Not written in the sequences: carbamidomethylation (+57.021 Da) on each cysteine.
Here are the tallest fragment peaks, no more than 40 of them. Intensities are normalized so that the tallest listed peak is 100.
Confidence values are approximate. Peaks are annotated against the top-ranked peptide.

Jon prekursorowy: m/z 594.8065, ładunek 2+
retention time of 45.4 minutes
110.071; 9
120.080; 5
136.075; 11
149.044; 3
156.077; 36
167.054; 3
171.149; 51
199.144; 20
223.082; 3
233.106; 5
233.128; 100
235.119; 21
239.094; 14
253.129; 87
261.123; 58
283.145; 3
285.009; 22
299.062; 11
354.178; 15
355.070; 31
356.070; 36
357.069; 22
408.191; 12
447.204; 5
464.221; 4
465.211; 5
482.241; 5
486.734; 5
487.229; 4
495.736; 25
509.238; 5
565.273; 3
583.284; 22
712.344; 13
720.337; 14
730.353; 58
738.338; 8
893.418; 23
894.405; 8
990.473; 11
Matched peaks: y1 156.077, y2 253.129, y3 354.178, y4 482.241, y5 583.284, y6 730.353, y7 893.418, y8 990.473, y8++ 495.736, b2 199.144, y2-H2O 235.119, y4-NH3 465.211, y5-H2O 565.273, y6-H2O 712.344, y8-H2O++ 486.734, y8-NH3++ 487.229, a2 171.149, int PY-CO 233.128, int PY 261.123, int PYF 408.191, int PYFT 509.238, imm(H) 110.071, imm(F) 120.080, imm(Y) 136.075
Best match: VVPYFTQTPH [0.99]
Modified residues: none | Molecular formula: C57H81N13O15 | Calculated monoisotopic mass: 1187.5975 Da | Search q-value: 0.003 | Observed mass: 1187.598 Da | Peptide ends: one end was not made by the enzyme | Residues whose order the peaks leave open: none

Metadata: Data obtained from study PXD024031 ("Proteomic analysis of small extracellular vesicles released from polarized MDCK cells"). The sample was taken from Canis lupus familiaris. Recorded for this sample: strain: MDCK; material: small extracellular vesicles (100,000 g pellet) from conditioned medium; medium: culture medium without fetal bovine serum. Enzyme used for proteolysis: trypsin. Instrument used: Q Exactive.